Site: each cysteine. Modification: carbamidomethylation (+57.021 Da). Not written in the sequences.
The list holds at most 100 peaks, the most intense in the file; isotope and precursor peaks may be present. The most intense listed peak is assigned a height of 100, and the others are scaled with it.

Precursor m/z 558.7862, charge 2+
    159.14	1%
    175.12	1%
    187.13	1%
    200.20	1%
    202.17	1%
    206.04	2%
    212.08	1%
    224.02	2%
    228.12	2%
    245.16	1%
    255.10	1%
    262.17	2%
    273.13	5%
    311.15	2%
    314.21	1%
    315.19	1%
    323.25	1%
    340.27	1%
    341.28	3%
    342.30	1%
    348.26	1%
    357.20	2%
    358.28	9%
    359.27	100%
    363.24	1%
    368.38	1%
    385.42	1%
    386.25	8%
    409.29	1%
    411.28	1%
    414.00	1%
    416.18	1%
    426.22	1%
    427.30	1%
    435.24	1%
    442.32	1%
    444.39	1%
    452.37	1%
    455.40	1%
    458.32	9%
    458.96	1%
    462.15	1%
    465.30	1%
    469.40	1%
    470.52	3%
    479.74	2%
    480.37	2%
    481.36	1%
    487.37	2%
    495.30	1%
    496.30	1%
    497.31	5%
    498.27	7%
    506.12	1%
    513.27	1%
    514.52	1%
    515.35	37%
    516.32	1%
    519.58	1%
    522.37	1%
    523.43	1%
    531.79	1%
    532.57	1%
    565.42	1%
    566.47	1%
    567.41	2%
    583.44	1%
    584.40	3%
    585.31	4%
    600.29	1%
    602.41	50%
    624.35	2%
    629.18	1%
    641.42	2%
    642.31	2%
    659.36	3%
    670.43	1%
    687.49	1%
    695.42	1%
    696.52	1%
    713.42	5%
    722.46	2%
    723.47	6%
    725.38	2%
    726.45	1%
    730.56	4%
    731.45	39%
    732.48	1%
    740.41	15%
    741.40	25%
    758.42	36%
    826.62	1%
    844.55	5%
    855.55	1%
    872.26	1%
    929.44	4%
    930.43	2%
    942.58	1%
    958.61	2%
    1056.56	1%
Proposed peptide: ASNLESGVPSR (confidence 0.99)
Modifications: none | Elemental formula: C45H77N15O18 | Precursor error: +0.7 ppm | Explained intensity: 75% | Cleavages seen: 6 of 10 | Source protein: Ig-like domain-containing protein (A0ABK0M2P2) | Residues: 50-60 | Termini: one end was not made by the enzyme | Residues the ladder does not order: A1-N3, P9-R11
Interpreted peaks:
273.13: b3
341.28: y3-18
357.20: y7-18^2
358.28: a4
359.27: y3
386.25: b4
458.32: y4
515.35: y5
516.32: y5+i
602.41: y6
642.31: b7-17
659.36: b7
713.42: y7-18
731.45: y7
732.48: y7+i
740.41: b8-18
741.40: b8-17
758.42: b8
844.55: y8

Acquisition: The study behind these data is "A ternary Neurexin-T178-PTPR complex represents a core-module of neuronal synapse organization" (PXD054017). The study covers Mus musculus and Rattus norvegicus. Digest: trypsin. Fragment masses are of low resolution, good to about 0.5 m/z.